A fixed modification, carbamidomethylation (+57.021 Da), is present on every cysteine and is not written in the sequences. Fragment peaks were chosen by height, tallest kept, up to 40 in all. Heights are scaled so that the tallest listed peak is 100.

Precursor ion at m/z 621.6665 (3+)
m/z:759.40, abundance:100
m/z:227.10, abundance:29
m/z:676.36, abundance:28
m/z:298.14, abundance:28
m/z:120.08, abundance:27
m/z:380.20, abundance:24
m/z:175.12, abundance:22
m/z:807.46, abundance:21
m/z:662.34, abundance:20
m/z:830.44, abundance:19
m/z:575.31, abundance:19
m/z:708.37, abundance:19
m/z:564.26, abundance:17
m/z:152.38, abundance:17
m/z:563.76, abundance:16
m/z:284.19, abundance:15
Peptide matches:
1. LPDVPATLPEAPSGELTR	90%
Mods: none | Chemical formula: C82H135N21O28 | Calculated monoisotopic mass: 1861.9785 Da | Mass error: -0.5 ppm | Source protein: Charged multivesicular body protein 4b (CELE_R12C12.5, Q21959) | Position in protein: 196-213 | Neutral mass: 1861.978 Da
Annotated peaks:
m/z:759.40, abundance:100, label:y(7)
m/z:227.10, abundance:29, label:internal PE
m/z:676.36, abundance:28, label:b(7)-H2O
m/z:298.14, abundance:28, label:internal PEA
m/z:120.08, abundance:27, label:?
m/z:380.20, abundance:24, label:y(7) 2+
m/z:175.12, abundance:22, label:y(1)
m/z:807.46, abundance:21, label:b(8)
m/z:662.34, abundance:20, label:y(6)
m/z:830.44, abundance:19, label:y(8)
m/z:575.31, abundance:19, label:y(5)
m/z:708.37, abundance:19, label:?
m/z:564.26, abundance:17, label:?
m/z:152.38, abundance:17, label:?
m/z:563.76, abundance:16, label:?
m/z:284.19, abundance:15, label:?

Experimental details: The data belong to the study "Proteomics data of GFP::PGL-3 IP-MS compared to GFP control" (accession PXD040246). Source species: Caenorhabditis elegans. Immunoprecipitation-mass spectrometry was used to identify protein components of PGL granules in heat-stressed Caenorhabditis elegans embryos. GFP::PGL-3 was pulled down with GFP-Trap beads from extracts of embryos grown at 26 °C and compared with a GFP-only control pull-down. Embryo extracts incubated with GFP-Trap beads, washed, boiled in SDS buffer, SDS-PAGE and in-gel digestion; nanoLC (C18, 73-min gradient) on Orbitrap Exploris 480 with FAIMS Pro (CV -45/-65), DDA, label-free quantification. Conditions of this sample: material: embryos; treatment: heat stress (26 °C); extract: GFP-Trap immunoprecipitation. Digestion protease: trypsin. Acquisition: HCD on Orbitrap Exploris 480.